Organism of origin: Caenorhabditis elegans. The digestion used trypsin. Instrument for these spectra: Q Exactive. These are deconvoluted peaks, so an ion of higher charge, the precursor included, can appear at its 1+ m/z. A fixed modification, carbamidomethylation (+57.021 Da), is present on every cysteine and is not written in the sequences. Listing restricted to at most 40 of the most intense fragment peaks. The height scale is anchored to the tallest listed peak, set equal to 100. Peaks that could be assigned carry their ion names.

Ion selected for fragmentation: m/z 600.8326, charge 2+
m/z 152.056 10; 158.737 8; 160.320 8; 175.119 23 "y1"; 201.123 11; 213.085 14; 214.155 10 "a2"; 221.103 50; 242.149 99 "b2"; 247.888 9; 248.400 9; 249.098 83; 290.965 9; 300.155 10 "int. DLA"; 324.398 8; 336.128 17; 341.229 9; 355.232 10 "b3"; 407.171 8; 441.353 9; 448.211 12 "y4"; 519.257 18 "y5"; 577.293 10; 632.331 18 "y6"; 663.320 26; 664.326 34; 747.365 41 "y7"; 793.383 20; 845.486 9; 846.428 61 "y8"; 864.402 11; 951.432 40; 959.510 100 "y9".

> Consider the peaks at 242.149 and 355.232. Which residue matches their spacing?
It works out to 113.083, which fits leucine or isoleucine (L/I) (residue mass 113.084).

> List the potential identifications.
LQLVDLAGSER
Certainty: near certain, 99%
Alternatives: -